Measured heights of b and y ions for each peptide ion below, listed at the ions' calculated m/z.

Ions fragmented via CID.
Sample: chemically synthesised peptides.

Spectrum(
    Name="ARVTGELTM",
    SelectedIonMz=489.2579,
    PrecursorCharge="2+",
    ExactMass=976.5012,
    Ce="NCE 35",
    mz_values=[150.058,228.146,243.145,251.106,327.214,364.190,364.208,414.732,428.262,485.283,493.233,550.254,614.326,651.302,727.410,750.370,828.457,906.471],
    intensity_values=[236,24,6,514,53,192,192,697,81,1,1,50,285,51,795,37,1000,1],
    ion=["y1","b2","b5^2","y2","b3","y3","b7^2","b8^2","b4","b5","y4","y5","b6","y6","b7","y7","b8","y8"]
)

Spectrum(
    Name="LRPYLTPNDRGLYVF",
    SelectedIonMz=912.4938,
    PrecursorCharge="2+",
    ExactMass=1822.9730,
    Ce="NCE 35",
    mz_values=[265.155,270.192,367.245,421.250,428.218,435.229,478.272,492.251,530.309,541.302,591.301,598.324,613.836,642.346,643.393,698.888,729.375,744.440,754.425,777.901,780.420,829.954,841.493,855.952,869.452,955.536,983.495,1070.563,1080.547,1181.595,1226.664,1283.686,1294.679,1396.770,1457.742,1554.795,1559.833,1658.901],
    intensity_values=[4,83,2,2,5,2,2,1,31,8,14,15,97,32,75,89,15,115,1000,59,352,530,20,46,66,48,9,901,308,170,13,3,96,2,23,742,4,1],
    ion=["y2","b2","b3","b7^2","y3","y7^2","b8^2","y8^2","b4","y4","y10^2","y5","b10^2","b11^2","b5","b12^2","y12^2","b6","y6","y13^2","b13^2","b14^2","b7","y14^2","y7","b8","y8","b9","y9","y10","b10","b11","y11","b12","y12","y13","b13","b14"]
)

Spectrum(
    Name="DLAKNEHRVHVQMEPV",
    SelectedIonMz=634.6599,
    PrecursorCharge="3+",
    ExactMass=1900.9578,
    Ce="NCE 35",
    mz_values=[215.139,229.118,300.155,344.182,420.208,428.250,475.222,532.286,542.293,547.792,600.815,603.281,616.322,650.349,671.336,702.349,714.379,737.865,779.899,801.912,808.395,837.431,839.408,844.420,892.947,938.476,964.496,1063.564,1094.578,1200.623,1299.692],
    intensity_values=[99,5,3,4,1,2,6,7,3,7,16,25,53,27,11,4,51,4,68,8,1,18,3,1000,5,4,1,2,1,1,1],
    ion=["y2","b2","b3","y3","y7^2","b4","y4","b9^2","b5","y9^2","b10^2","y5","y10^2","b11^2","b6","y6","b12^2","y12^2","b13^2","y13^2","b7","y14^2","y7","b14^2","b15^2","y8","b8","b9","y9","b10","b11"]
)

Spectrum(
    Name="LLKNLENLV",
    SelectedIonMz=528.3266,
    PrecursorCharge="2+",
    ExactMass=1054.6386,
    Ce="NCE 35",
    mz_values=[227.175,231.170,345.213,355.270,356.224,413.245,415.243,469.787,471.785,474.256,582.397,587.340,701.383,711.440,825.483,829.478,938.567,942.562],
    intensity_values=[112,83,71,38,25,137,3,1000,14,92,153,11,63,230,260,377,156,24],
    ion=["b2","y2","y3","b3","b6^2","b7^2","y7^2","b8^2","y8^2","y4","b5","y5","y6","b6","b7","y7","b8","y8"]
)

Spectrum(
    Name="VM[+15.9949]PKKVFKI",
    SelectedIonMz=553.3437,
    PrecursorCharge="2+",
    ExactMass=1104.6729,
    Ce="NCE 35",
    mz_values=[247.111,260.197,344.164,350.215,381.765,407.265,423.749,430.292,472.259,487.796,503.810,506.334,600.354,634.429,699.422,762.524,846.491,859.576,974.586,1006.612],
    intensity_values=[187,38,2,1,2,36,10,181,24,1000,129,16,63,35,39,12,82,944,3,1],
    ion=["b2","y2","b3","b6^2","y6^2","y3","b7^2","y7^2","b4","b8^2","y8^2","y4","b5","y5","b6","y6","b7","y7","b8","y8"]
)

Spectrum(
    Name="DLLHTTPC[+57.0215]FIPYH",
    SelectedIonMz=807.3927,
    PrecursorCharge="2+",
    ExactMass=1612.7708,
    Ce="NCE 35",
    mz_values=[319.140,341.182,342.202,416.193,467.218,469.724,479.261,517.742,529.277,543.258,568.266,580.309,599.800,636.795,648.326,676.345,681.357,693.337,729.858,749.879,778.409,836.376,933.429,938.440,1034.476,1085.508,1135.524,1198.593,1272.583,1295.645,1385.667,1458.709,1498.751],
    intensity_values=[24,1,3,536,3,4,105,3,68,9,6,128,7,271,9,46,181,82,9,80,30,15,461,51,244,101,343,1000,62,21,4,178,1],
    ion=["y2","b6^2","b3","y3","y7^2","b8^2","b4","y8^2","y4","b9^2","y9^2","b5","b10^2","y10^2","b11^2","y5","b6","y11^2","b12^2","y12^2","b7","y6","y7","b8","y8","b9","y9","b10","y10","b11","y11","b12","y12"]
)

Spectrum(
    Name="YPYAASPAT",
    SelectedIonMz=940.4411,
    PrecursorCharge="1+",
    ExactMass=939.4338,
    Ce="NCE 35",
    mz_values=[261.123,288.155,375.187,424.187,446.225,495.224,517.262,566.261,653.293,680.325,750.346,777.378,821.383],
    intensity_values=[1,74,226,112,19,209,94,460,1000,102,87,92,653],
    ion=["b2","y3","y4","b3","y5","b4","y6","b5","b6","y7","b7","y8","b8"]
)

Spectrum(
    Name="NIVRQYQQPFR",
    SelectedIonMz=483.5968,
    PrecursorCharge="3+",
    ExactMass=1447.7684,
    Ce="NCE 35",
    mz_values=[161.597,175.119,210.124,228.134,242.156,274.153,306.185,322.187,327.203,338.182,387.716,419.240,451.746,483.743,515.775,547.299,561.794,611.328,611.362,667.870,675.357,774.426,838.421,902.484,1030.543],
    intensity_values=[1,30,9,92,15,10,7,8,26,10,11,96,70,1,67,46,99,1000,1000,16,27,9,9,4,4],
    ion=["y2^2","y1","y3^2","b2","b4^2","y4^2","b5^2","y2","b3","y5^2","b6^2","y3","b7^2","y7^2","b8^2","y4","y8^2","y9^2","b5","y10^2","y5","b6","y6","b7","b8"]
)

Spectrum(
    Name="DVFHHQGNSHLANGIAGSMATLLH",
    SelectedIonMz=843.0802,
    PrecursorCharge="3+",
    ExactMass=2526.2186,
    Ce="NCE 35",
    mz_values=[250.119,269.161,277.668,343.189,362.171,382.245,382.677,411.188,415.215,468.210,483.293,499.230,507.276,535.787,554.330,580.255,592.808,628.327,636.289,636.797,672.316,685.370,729.337,753.398,757.848,764.347,772.402,814.390,821.369,829.424,849.908,878.419,882.446,900.461,935.412,946.476,1022.444,1022.974,1070.566,1073.498,1083.535,1157.069,1159.503,1184.609,1186.582,1206.603,1255.646,1272.587,1343.624,1368.730,1457.667,1592.821,1698.810,1755.831,1842.863],
    intensity_values=[6,27,5,28,18,102,102,33,104,55,58,56,13,45,233,111,22,75,514,514,93,129,295,72,190,212,148,709,1000,700,38,53,40,74,67,289,54,54,101,494,45,181,95,23,482,23,102,84,21,35,6,4,8,4,5],
    ion=["b4^2","y2","y5^2","y6^2","b3","y3","b6^2","b7^2","y8^2","b8^2","y4","b4","y10^2","y11^2","y5","b10^2","y12^2","y13^2","b5","b11^2","b12^2","y6","b13^2","y15^2","b14^2","b6","y7","b15^2","b7","y8","b16^2","b17^2","y18^2","y9","b8","y19^2","b9","b20^2","y11","b21^2","y21^2","y22^2","b10","y12","b23^2","y23^2","y13","b11","b12","y14","b13","y16","b16","b17","b18"]
)

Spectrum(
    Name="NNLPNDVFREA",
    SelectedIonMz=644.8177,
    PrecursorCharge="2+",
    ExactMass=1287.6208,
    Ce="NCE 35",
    mz_values=[219.098,229.093,311.171,342.177,375.199,439.230,474.233,522.267,530.775,535.773,553.273,587.796,600.294,621.336,668.300,736.362,767.368,850.405,914.437,947.458,1060.542,1070.538],
    intensity_values=[13,206,7,481,141,4,101,194,129,79,5,67,588,107,19,10,32,14,70,1000,150,92],
    ion=["y2","b2","y5^2","b3","y3","b4","y8^2","y4","y9^2","b9^2","b5","y10^2","b10^2","y5","b6","y6","b7","y7","b8","y8","y9","b9"]
)

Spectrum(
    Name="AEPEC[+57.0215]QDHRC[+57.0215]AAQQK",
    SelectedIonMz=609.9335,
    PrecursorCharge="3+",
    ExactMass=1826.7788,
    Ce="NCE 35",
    mz_values=[201.087,202.119,275.171,298.140,403.230,427.182,431.222,474.267,499.751,545.304,557.265,562.233,587.213,621.294,642.248,701.309,705.335,713.285,715.272,765.830,777.315,814.357,830.299,841.344,861.436,878.878,967.357,998.495,1113.522,1123.458,1241.580,1425.563],
    intensity_values=[34,3,1,1,1,2,5,2,182,10,5,5,3,3,3,54,4,2,3,26,11,1000,8,28,1,1,2,13,1,1,1,1],
    ion=["b2","y3^2","y2","b3","y3","b4","y7^2","y4","y8^2","y5","y9^2","b9^2","b5","y10^2","b10^2","y11^2","y6","b12^2","b6","y12^2","b13^2","y13^2","b7","b14^2","y7","y14^2","b8","y8","y9","b9","y10","b12"]
)

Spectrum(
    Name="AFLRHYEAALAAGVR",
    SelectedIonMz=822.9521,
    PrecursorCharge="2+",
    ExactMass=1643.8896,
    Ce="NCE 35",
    mz_values=[274.187,329.206,331.209,332.197,402.246,429.246,459.235,473.283,488.298,494.754,530.272,579.307,586.367,586.814,622.333,625.357,657.357,657.404,657.851,686.362,713.899,728.441,735.896,787.434,788.420,857.484,917.463,988.500,1020.547,1059.537,1157.606,1172.621,1243.658,1313.707,1314.695,1371.717,1426.791,1470.785],
    intensity_values=[12,7,47,32,60,40,55,88,274,202,438,129,254,254,260,92,315,315,315,221,101,726,64,113,134,306,476,74,513,133,1000,157,148,16,119,86,3,167],
    ion=["y2","y7^2","y3","b3","y4","y9^2","b7^2","y5","b4","b8^2","b9^2","y11^2","y6","b10^2","b11^2","b5","y12^2","y7","b12^2","b13^2","y13^2","y8","b14^2","y14^2","b6","y9","b7","b8","y10","b9","y11","b10","b11","y12","b12","b13","y13","b14"]
)